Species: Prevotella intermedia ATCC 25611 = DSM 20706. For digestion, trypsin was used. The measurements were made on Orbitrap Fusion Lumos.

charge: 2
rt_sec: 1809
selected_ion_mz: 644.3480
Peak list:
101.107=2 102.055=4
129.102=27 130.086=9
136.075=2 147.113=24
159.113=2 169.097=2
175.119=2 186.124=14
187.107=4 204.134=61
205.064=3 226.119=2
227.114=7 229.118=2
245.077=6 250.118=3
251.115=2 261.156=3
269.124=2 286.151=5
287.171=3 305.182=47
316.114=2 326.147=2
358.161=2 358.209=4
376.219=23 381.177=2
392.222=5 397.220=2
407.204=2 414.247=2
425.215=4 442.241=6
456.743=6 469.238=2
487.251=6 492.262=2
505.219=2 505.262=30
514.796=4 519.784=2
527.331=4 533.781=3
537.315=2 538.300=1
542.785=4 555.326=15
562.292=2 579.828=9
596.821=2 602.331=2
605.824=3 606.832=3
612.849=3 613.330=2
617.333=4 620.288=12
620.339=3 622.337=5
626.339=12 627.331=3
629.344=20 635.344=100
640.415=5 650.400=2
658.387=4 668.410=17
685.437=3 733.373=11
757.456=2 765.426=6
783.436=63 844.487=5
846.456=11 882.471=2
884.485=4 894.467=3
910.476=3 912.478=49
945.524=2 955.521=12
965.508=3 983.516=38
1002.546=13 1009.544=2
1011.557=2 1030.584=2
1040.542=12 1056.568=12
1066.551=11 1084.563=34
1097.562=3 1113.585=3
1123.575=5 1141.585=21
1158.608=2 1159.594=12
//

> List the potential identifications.
(+42.01)-SRGVIIDEATGK - fairly confident, 85%

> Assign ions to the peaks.
immonium K at 101.107, a1 at 102.055, y1-H2O at 129.102, y1-NH3 at 130.086, y1 at 147.113, y2-H2O at 186.124, y2-NH3 at 187.107, y2 at 204.134, int(ID) at 229.118, int(DE) at 245.077, b2-NH3 at 269.124, b2 at 286.151, y3-H2O at 287.171, y3 at 305.182, int(DEA) at 316.114, b3-NH3 at 326.147, int(IDE) at 358.161, y4-H2O at 358.209, y4 at 376.219, b7²⁺ at 392.222, a4 at 414.247, b4-NH3 at 425.215, b4 at 442.241, b8²⁺ at 456.743, y5-H2O at 487.251, b9²⁺ at 492.262, y5 at 505.262, a5 at 527.331, b10-H2O²⁺ at 533.781, b5-H2O at 537.315, b5-NH3 at 538.300, b10²⁺ at 542.785, b5 at 555.326, b11-H2O²⁺ at 562.292, y11²⁺ at 579.828, y6 at 620.288, precursor-H2O²⁺ at 635.344, a6 at 640.415, b6-H2O at 650.400, b6 at 668.410, y7 at 733.373, b7-H2O at 765.426, b7 at 783.436, y8 at 846.456, a8 at 884.485, b8-H2O at 894.467, b8 at 912.478, y9 at 945.524, a9 at 955.521, b9-H2O at 965.508, b9 at 983.516, y10 at 1002.546, a10 at 1056.568, b10-H2O at 1066.551, b10 at 1084.563, a11 at 1113.585, b11-H2O at 1123.575, b11 at 1141.585

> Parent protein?
OmpA family protein (CTM50_12445, A0A2D3NE96), residues 339 to 350; number of other genes with the same peptide: 10.

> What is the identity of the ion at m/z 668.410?
The annotation at m/z 668.410 is b6, which stands for the first 6 residues (SRGVII), charge 1+.

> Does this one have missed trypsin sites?
missed=1; after R2.

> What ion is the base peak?
m/z 635.344 corresponds to precursor-H2O²⁺, i.e. the whole peptide after loss of water.